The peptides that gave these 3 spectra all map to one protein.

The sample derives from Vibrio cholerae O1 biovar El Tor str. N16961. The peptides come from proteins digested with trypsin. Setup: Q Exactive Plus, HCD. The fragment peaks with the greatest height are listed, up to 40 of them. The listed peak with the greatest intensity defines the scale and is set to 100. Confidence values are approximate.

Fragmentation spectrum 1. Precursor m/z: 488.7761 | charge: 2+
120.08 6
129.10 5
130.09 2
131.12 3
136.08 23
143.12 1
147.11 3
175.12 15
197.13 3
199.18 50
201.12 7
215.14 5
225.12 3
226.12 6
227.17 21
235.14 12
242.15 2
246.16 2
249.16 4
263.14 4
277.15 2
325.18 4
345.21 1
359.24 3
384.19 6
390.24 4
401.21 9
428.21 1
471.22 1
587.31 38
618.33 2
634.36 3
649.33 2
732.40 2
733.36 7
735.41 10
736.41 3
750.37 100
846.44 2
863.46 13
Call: LLYVSPER [99%]
What each peak is: Imm-Y 136.08, y1 175.12, a2 199.18, b2 227.17, YV-CO internal 235.14, LY-CO internal 249.16, YV internal 263.14, LY internal 277.15, y3-NH3 384.19, b3 390.24, y3 401.21, y4-NH3 471.22, y5 587.31, y6 750.37, y7-NH3 846.44, y7 863.46

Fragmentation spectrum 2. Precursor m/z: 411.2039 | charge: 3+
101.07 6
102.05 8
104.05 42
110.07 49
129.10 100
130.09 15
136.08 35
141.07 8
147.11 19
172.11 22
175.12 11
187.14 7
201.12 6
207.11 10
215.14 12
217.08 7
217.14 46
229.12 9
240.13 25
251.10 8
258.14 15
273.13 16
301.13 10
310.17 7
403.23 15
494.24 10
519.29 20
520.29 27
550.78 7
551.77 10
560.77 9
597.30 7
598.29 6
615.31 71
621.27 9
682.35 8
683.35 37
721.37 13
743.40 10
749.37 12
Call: MLDEKPDGAQK [99%]
What each peak is: Imm-Q 101.07, Imm-E 102.05, Imm-M 104.05, y1-H2O 129.10, y1-NH3 130.09, y1 147.11, a2 217.14, y2-NH3 258.14, y4 403.23, y9++ 494.24, y10++ 550.78, y6 615.31, y7 743.40

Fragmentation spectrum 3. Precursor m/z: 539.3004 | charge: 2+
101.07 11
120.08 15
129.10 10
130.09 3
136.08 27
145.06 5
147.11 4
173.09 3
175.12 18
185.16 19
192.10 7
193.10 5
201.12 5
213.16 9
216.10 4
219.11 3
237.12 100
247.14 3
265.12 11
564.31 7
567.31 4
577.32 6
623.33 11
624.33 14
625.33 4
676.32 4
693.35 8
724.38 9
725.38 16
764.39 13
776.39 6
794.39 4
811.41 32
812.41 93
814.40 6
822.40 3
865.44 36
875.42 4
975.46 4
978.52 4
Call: VLTAEFIER [99%]
What each peak is: Imm-F 120.08, y1 175.12, a2 185.16, b2 213.16, y4 564.31, y5-NH3 676.32, y5 693.35, y6 764.39, y7 865.44, y8 978.52

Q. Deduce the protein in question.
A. DNA helicase RecQ (VC_0196, Q9KVF0).

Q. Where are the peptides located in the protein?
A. LLYVSPER (130-137), VLTAEFIER (138-146), MLDEKPDGAQK (363-373).

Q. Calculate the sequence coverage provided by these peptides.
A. Coverage by residue: 28 of 620 (5%).